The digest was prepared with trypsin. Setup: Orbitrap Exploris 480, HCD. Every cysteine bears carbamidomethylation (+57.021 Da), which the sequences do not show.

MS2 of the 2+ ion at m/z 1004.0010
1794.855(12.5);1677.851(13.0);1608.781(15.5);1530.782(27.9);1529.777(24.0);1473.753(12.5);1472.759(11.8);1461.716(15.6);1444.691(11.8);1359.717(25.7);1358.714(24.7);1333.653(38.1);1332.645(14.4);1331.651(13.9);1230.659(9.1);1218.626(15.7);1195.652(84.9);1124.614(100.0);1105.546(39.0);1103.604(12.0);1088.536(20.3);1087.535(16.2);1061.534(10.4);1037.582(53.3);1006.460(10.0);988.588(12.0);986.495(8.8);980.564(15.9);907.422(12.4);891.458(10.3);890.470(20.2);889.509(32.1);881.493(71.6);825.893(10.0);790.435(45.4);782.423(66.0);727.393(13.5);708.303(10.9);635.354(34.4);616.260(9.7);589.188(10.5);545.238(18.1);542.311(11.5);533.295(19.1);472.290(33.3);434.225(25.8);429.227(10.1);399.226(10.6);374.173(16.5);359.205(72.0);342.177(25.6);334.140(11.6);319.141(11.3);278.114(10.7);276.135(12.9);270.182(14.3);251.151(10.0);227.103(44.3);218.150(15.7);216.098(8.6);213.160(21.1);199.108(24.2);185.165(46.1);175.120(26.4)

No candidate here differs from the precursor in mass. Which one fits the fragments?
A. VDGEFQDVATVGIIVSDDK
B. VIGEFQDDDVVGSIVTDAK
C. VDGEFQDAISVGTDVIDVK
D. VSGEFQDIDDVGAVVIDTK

B: VIGEFQDDDVVGSIVTDAK. How many b and y ions does each candidate match? 1 for A, 14 for B, 0 for C and 1 for D.

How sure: 99%
Peak identities: 185.17 is a2, 790.44 is y8, 1333.65 is y13, 889.51 is y9, 434.23 is y4, 213.16 is b2, 533.30 is y5, 218.15 is y2, 1218.63 is y12, 1461.72 is y14, 1608.78 is y15, 270.18 is b3, 1794.86 is y17, 1103.60 is y11, 1444.69 is y14-NH3, 334.14 is int(GEF), 399.23 is b4